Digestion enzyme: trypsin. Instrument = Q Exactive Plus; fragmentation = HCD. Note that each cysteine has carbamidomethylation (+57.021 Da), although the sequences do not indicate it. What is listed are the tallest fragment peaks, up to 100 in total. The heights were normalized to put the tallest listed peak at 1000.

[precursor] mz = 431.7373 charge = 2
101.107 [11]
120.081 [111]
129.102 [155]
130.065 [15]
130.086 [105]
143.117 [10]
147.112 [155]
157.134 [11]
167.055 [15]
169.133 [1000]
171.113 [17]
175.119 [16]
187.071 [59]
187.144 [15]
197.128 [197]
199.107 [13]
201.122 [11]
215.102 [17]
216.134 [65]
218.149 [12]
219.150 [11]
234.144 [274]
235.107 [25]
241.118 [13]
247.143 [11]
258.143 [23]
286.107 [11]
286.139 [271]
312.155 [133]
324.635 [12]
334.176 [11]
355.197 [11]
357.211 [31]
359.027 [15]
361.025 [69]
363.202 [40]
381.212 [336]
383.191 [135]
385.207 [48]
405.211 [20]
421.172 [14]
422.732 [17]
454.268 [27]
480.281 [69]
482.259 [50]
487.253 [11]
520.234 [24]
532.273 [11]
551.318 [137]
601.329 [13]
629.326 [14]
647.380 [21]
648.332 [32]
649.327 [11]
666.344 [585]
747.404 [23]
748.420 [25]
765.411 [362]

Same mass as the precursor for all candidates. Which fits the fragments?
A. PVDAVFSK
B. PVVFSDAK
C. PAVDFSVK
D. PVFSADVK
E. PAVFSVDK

Answer: A
Matched fragment ions of the b and y series: 12 for A, 5 for B, 4 for C, 4 for D and 3 for E.

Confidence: high
What each peak is:
147.11 y1 +K
234.14 y2 +S
381.21 y3 +F
480.28 y4 +V
551.32 y5 +A
666.34 y6 +D
765.41 y7 +V
197.13 b2 +PV
312.16 b3 +D
383.19 b4 +A
482.26 b5 +V
629.33 b6 +F
129.10 y1-H2O
130.09 y1-NH3
216.13 y2-H2O
363.20 y3-H2O
648.33 y6-H2O
747.40 y7-H2O
169.13 a2
355.20 a4
454.27 a5
601.33 a6
422.73 p-H2O++
143.12 AV-CO internal
171.11 AV internal
187.07 DA internal
215.10 VD internal
219.15 VF-CO internal
235.11 FS internal
247.14 VF internal
286.14 VDA internal
334.18 VFS internal
385.21 VDAV internal
405.21 AVFS internal
101.11 immonium K
120.08 immonium F